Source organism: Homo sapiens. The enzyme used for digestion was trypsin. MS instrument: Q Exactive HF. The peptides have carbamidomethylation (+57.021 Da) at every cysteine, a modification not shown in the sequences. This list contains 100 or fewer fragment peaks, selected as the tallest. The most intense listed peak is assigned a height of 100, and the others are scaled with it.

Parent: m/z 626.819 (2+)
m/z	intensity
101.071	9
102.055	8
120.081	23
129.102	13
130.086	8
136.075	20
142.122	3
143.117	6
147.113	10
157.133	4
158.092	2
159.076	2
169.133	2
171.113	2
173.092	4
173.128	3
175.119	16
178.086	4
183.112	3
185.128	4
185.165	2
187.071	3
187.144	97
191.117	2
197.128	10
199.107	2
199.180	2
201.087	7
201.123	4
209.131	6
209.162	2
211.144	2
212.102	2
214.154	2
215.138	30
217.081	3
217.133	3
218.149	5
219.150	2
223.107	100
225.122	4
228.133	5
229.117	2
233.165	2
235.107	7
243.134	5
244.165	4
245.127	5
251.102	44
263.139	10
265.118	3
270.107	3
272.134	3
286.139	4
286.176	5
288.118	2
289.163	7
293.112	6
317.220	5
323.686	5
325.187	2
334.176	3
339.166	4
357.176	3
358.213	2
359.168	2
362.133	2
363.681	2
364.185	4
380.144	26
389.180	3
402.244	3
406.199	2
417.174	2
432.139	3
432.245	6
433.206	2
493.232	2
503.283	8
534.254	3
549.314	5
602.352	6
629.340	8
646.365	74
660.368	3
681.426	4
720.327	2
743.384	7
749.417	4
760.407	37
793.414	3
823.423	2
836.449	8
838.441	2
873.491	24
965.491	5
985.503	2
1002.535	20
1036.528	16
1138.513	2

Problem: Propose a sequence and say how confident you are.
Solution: SYELNPFINR, very high, 99%

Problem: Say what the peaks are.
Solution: 175.119 is y1, 289.163 is y2, 402.244 is y3, 549.314 is y4, 646.365 is y5, 323.686 is y5²⁺, 760.407 is y6, 873.491 is y7, 1002.535 is y8, 251.102 is b2, 380.144 is b3, 493.232 is b4, 158.092 is y1-NH3, 272.134 is y2-NH3, 629.340 is y5-NH3, 743.384 is y6-NH3, 985.503 is y8-NH3, 362.133 is b3-H2O, 223.107 is a2, 212.102 is int NP, 215.138 is int EL-CO, 217.133 is int PF-CO, 225.122 is int EL-H2O, 228.133 is int LN, 243.134 is int EL, 245.127 is int PF, 265.118 is int YE-CO, 293.112 is int YE, 325.187 is int LNP, 339.166 is int ELN-H2O, 357.176 is int ELN, 358.213 is int PFI, 359.168 is int NPF, 406.199 is int YEL, 102.055 is imm E, 120.081 is imm F, 136.075 is imm Y

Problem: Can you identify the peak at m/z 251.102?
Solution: The peak at m/z 251.102 comes from b2, that is, the first 2 residues (SY), charge 1+.

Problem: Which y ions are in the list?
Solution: y1, y2, y3, y4, y5, y6, y7 and y8.

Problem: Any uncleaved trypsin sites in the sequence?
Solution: It has none.

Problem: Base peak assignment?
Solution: That peak, m/z 223.107, is a2: the first 2 residues (SY), charge 1+, minus CO.